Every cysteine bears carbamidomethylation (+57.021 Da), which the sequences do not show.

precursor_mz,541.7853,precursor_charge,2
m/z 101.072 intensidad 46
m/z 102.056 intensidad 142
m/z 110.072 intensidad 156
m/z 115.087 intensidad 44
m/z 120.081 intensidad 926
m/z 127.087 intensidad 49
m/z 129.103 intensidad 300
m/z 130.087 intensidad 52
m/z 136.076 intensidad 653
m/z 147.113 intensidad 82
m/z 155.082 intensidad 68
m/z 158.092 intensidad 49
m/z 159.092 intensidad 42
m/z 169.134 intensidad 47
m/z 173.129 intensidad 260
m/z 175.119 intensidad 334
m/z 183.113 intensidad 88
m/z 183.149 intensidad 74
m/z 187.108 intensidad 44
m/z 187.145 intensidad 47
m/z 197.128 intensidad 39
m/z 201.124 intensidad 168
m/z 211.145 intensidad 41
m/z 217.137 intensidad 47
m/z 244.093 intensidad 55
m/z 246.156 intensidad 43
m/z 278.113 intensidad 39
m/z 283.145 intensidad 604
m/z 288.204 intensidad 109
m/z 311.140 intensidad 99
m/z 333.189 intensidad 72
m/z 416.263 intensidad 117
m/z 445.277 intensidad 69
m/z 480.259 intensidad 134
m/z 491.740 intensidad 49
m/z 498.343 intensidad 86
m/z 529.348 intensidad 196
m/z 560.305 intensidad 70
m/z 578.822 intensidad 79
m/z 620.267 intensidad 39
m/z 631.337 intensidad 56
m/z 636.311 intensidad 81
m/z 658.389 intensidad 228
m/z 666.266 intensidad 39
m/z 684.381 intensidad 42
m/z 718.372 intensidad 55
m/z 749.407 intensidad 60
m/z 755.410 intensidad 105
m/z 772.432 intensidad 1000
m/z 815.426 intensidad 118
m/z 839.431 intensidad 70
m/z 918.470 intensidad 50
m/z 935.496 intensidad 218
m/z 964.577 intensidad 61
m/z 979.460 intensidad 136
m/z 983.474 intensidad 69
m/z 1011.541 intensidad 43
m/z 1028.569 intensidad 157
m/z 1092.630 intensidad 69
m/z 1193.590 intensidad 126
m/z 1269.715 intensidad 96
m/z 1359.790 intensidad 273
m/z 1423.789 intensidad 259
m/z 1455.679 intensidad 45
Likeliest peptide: FYNEIQLR
Confidence in the match: 0.99
PTMs: none | Calculated mass: 1081.5556 Da | Precursor mass error: +0.4 ppm | Bond coverage: 7 of 7 | Taxon: Trypanosoma brucei | Residues whose order the peaks leave open: none
Explained peaks: y1 (175.119), y2 (288.204), y3 (416.263), y4 (529.348), y5 (658.389), y6 (772.432), y7 (935.496), b2 (311.140), y1-17 (158.092), y6-17 (755.410), y7-17 (918.470), a2 (283.145), internal-NE (244.093), internal-YN (278.113), Imm-Q (101.072), Imm-E (102.056), Imm-F (120.081), Imm-Y (136.076)

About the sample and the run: Species sampled: Trypanosoma brucei. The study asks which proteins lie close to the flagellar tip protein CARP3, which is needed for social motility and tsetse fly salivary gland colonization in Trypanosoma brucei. Conditions of this sample: material: cells; time: bloodstream form. Digested with trypsin. MS instrument: Q Exactive. Peaks come from MaxQuant's processed lists, in which most multiply charged fragments are given as 1+.